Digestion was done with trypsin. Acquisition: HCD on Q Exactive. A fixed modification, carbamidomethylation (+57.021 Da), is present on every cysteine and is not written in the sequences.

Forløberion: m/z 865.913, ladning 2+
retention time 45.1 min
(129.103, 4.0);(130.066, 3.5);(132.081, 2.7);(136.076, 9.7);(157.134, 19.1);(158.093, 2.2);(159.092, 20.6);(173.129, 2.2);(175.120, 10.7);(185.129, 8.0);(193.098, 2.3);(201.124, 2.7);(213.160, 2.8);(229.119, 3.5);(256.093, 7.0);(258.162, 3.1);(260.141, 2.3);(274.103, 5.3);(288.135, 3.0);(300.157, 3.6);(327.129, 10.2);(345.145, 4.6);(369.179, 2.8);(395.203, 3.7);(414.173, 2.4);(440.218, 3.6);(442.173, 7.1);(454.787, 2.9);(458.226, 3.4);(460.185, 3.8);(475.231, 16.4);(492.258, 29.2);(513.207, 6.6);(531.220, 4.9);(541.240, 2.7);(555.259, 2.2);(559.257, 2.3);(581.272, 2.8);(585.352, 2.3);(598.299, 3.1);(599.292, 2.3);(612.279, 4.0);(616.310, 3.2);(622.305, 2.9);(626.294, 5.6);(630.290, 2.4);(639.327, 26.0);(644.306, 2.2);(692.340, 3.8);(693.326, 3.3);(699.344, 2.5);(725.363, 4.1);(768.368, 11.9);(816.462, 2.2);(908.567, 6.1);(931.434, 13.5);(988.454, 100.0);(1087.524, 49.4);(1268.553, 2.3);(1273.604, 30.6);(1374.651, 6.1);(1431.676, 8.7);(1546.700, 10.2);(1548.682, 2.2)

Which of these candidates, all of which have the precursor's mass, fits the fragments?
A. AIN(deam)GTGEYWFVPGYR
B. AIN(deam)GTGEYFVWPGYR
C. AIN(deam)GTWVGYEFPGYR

Option C. Ion types: b and y; matched: 11 for A, 11 for B and 16 for C.

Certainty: 0.99
Annotation: 136.076 is imm Y, 157.134 is a2, 158.093 is y1-17, 159.092 is imm W, 175.120 is y1, 185.129 is b2, 201.124 is internal-IN(deam)-28, 229.119 is internal-IN(deam), 256.093 is internal-N(deam)GT-18, 260.141 is internal-TW-28, 274.103 is internal-N(deam)GT, 288.135 is internal-TW, 300.157 is b3, 395.203 is y3, 440.218 is b5-18, 458.226 is b5, 460.185 is internal-N(deam)GTW, 475.231 is y4-17, 492.258 is y4, 616.310 is a6, 622.305 is y5-17, 626.294 is b6-18, 639.327 is y5, 644.306 is b6, 725.363 is b7-18, 768.368 is y6, 931.434 is y7, 988.454 is y8, 1087.524 is y9, 1273.604 is y10, 1374.651 is y11, 1431.676 is y12, 1546.700 is y13